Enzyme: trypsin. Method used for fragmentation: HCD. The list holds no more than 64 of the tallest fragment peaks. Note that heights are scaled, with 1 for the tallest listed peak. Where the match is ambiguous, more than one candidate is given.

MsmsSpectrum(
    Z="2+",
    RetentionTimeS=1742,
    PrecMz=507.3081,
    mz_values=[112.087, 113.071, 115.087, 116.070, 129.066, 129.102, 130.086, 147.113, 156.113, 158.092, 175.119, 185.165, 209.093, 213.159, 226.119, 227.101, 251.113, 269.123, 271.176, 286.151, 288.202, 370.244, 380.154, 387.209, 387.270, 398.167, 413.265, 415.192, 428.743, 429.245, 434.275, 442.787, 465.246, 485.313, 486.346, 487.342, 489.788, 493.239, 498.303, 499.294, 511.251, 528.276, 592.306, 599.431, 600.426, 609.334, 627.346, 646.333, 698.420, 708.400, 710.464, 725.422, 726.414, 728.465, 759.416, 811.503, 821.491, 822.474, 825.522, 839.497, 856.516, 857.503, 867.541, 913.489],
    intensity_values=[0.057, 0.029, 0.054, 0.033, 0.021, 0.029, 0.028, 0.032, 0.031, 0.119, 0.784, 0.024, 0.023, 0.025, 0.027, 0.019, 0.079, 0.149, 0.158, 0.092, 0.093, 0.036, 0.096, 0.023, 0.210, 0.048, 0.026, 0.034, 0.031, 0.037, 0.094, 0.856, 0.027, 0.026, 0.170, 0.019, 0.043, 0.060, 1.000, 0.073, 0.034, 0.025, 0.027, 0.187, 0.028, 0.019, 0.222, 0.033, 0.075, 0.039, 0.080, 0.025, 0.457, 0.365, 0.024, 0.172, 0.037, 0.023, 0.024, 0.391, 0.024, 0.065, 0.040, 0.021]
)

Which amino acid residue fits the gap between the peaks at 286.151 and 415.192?
Observed 129.041, residue mass 129.043, matched to glutamate (E).

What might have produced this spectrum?
1. ERELVVLR	99%

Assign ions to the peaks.
y(1) at 175.119, y(2) at 288.202, y(3) at 387.270, y(6) at 728.465, y(7)^2+ at 442.787, b(2) at 286.151, b(3) at 415.192, b(4) at 528.276, b(5) at 627.346, b(6) at 726.414, b(7) at 839.497, y(1)-NH3 at 158.092, y(2)-NH3 at 271.176, y(3)-NH3 at 370.244, y(7)-NH3 at 867.541, y(7)-NH3^2+ at 434.275, b(2)-NH3 at 269.123, b(3)-NH3 at 398.167, b(4)-NH3 at 511.251, b(5)-H2O at 609.334, b(6)-H2O at 708.400, b(7)-H2O at 821.491, b(7)-NH3 at 822.474, a(6) at 698.420, a(7) at 811.503, precursor-H2O^2+ at 498.303, internal LV-CO at 185.165, internal LV at 213.159, imm R-NH3 at 112.087

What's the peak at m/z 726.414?
It is b(6) at m/z 726.414: the first 6 residues (ERELVV), charge 1+.

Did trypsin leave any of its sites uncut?
Yes: after R2 (1 in all).